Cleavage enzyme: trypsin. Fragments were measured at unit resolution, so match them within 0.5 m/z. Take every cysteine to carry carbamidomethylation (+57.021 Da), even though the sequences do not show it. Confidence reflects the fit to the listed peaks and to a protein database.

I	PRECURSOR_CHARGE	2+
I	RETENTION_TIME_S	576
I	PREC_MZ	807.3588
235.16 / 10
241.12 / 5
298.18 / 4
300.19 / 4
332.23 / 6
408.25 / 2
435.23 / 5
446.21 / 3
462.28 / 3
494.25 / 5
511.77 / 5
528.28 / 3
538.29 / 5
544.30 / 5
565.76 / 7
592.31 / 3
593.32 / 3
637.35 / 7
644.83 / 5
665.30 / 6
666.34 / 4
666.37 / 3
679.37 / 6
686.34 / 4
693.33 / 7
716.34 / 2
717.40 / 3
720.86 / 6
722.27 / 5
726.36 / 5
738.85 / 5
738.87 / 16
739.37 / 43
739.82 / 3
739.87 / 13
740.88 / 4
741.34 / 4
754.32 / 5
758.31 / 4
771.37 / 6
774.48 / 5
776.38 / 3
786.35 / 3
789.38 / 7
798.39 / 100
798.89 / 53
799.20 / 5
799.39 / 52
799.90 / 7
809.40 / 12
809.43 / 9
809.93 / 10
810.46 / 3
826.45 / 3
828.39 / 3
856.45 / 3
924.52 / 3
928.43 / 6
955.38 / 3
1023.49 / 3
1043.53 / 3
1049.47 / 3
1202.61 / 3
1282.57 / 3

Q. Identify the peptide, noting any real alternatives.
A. HPEATEEEVMENAK
Confidence in the match: 99%

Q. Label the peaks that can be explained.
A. 235.16 = b2, 332.23 = y3, 435.23 = b4, 592.31 = y5, 637.35 = a6, 665.30 = b6, 738.87 = y13++, 776.38 = b7-H2O, 798.39 = precursor-H2O++, 1282.57 = b11

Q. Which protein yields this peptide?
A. Oligomycin resistance ATP-dependent permease YOR1 (YOR1, P53049), residues 176 to 189.